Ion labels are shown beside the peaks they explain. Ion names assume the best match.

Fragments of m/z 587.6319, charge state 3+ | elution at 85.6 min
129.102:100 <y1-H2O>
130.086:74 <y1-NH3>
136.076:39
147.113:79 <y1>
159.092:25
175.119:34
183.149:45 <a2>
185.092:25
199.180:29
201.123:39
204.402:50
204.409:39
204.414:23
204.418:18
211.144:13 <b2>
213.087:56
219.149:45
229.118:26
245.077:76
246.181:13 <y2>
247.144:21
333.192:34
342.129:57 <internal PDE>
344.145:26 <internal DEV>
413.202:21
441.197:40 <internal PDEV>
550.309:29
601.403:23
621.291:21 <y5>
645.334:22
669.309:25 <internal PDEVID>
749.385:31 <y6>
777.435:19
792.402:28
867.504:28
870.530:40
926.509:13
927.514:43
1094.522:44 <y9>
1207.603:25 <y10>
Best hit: IPDEVIDMVKDEMVK, 0.99
Modified residues: none
Monoisotopic mass: 1759.8736 Da
Share of listed intensity explained: 41%

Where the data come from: Enzyme used for proteolysis: trypsin. Spectra were acquired on Q Exactive.